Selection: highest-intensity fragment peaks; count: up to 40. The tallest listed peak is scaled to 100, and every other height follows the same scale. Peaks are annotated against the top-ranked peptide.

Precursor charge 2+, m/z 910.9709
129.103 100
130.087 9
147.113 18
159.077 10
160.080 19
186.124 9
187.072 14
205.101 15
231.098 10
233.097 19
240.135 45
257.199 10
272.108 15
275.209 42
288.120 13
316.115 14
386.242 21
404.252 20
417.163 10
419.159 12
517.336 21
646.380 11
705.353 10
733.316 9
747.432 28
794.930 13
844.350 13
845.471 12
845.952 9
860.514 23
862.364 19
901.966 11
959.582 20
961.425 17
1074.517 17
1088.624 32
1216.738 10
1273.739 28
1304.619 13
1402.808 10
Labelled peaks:
129.10 y1-H2O
275.21 y2
1088.62 y9
1273.74 y11
747.43 y6
860.51 y7
517.34 y4
386.24 y3-H2O
959.58 y8
404.25 y3
233.10 b2
862.36 b8
147.11 y1
961.43 b9
1074.52 b10
205.10 a2
272.11 b3-H2O
316.12 GEE internal
187.07 GE internal
1304.62 b12
844.35 b8-H2O
794.93 y14++
288.12 TGE internal
419.16 b4
901.97 parent-H2O++
646.38 y5
257.20 y2-H2O
417.16 TGEE internal
231.10 TE internal
159.08 TG internal
186.12 GK internal
130.09 y1-NH3
733.32 b7
Interpretation: MTGEEGKEVITEIEKK (0.99)
Mods: none
Molecular formula: C77H133N19O29S
Precursor error: +1.9 ppm
Intensity explained: 85%
Bond coverage: 12 of 15
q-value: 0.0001
Source protein: Telomere-associated protein RIF1 (RIF1, Q5UIP0)
Location: 37-52
Organism: Homo sapiens
Observed mass: 1819.927 Da
Order not fixed by the main ion series: M1-T2, G3-E4, G6-K7

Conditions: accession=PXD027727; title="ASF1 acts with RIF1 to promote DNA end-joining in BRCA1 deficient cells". Material from Homo sapiens was analysed. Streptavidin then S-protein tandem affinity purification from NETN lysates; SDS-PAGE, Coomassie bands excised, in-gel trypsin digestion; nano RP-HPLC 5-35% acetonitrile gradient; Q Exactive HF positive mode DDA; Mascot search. Sample details: strain: HEK293T; material: cells; genotype: SFB tag knock-in at endogenous RIF1 N-terminus; treatment: bait: SFB-RIF1; extract: soluble fraction, tandem affinity purification. Proteins were subjected to digestion with trypsin. The mass spectrometer used was Q Exactive HF, with HCD as the fragmentation method.